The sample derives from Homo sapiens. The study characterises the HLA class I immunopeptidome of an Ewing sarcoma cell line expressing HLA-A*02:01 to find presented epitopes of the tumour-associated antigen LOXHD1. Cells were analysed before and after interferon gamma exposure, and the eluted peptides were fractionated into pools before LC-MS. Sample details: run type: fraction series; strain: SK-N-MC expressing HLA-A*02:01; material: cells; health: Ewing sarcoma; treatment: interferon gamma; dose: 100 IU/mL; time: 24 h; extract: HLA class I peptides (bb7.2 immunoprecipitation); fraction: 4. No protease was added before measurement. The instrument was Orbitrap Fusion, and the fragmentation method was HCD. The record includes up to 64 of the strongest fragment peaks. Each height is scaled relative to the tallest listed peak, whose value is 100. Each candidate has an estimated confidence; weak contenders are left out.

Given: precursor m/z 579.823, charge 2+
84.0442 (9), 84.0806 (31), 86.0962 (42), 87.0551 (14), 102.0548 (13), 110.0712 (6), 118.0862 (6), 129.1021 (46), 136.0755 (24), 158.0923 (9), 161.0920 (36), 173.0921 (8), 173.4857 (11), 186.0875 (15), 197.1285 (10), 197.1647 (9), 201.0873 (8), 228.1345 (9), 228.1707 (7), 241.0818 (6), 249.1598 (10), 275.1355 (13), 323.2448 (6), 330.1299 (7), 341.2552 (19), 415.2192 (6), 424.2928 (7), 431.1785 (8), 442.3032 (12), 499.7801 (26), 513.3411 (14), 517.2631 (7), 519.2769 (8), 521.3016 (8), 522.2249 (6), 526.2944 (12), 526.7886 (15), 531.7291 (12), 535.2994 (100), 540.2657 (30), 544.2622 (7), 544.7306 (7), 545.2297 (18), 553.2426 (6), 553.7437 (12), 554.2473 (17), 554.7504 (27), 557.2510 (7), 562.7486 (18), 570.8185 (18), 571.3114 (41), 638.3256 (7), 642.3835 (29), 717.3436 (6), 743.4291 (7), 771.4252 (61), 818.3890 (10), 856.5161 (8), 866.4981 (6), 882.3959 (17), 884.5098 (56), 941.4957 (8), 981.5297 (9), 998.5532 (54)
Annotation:
161.0920 y2 +AA
275.1355 y3 +N
517.2631 y5 +EL
717.3436 y7 +AE
818.3890 y8 +T
228.1707 b2 +KV
341.2552 b3 +L
442.3032 b4 +T
513.3411 b5 +A
642.3835 b6 +E
771.4252 b7 +E
884.5098 b8 +L
998.5532 b9 +N
499.7801 b9^2
535.2994 b10^2 +A
323.2448 b3-H2O
424.2928 b4-H2O
866.4981 b8-H2O
981.5297 b9-NH3
526.2944 b10-H2O^2
526.7886 b10-NH3^2
743.4291 a7
856.5161 a8
570.8185 prec-H2O^2
571.3114 prec-NH3^2
158.0923 internal NA-CO
173.0921 internal TA
186.0875 internal NA
201.0873 internal AE
228.1345 internal LN
330.1299 internal AEE
415.2192 internal LTAE
431.1785 internal TAEE
84.0442 imm(E-H2O)
84.0806 imm(K-NH3)
86.0962 imm(L/I)
87.0551 imm(N)
102.0548 imm(E)
Putative peptide: KVLTAEELNAA - firm, 99%
Elemental formula: C50H87N13O18
Theoretical neutral mass: 1157.6292 Da
Share of listed intensity explained: 69%
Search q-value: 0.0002
Protein: Arginine--tRNA ligase, cytoplasmic (RARS1, P54136)
Location: 484-494
Observed mass: 1157.631 Da